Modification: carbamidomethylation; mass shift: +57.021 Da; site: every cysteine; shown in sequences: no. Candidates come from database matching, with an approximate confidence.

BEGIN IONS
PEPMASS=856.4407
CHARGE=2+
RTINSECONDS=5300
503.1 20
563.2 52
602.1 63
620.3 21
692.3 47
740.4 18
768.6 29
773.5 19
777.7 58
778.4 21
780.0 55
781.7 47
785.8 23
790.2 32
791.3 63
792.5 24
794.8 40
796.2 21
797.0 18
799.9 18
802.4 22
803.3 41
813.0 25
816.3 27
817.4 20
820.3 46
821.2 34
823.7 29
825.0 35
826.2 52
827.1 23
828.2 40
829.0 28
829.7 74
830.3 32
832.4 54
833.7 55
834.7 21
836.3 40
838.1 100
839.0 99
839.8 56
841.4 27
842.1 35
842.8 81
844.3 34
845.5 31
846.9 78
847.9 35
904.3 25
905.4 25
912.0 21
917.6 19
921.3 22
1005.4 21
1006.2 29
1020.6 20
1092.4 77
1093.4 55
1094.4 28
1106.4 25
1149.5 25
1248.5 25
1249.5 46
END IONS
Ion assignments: 503.1 b6-H2O; 563.2 y4; 602.1 b7-H2O; 620.3 b7; 692.3 y5; 791.3 y6; 792.5 y6 iso1; 813.0 y15^2+; 904.3 y7; 921.3 b10; 1005.4 y8; 1020.6 b11; 1092.4 y9; 1093.4 y9 iso1; 1149.5 b12; 1248.5 y11
Assignment: SATGFGVSTLVEWVMK (confidence 99%)
Chemical formula: C78H122N18O23S
Theoretical neutral mass: 1710.8651 Da
Share of listed intensity explained: 24%
Bonds covered: 8 of 15
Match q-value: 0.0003
Order not shown by the fragments: A2-F5, G6-V7, W13-K16

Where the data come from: Peptides were produced with trypsin as the protease. MS/MS fragmentation: CID. Low-resolution MS/MS; allow 0.5 m/z on fragment masses.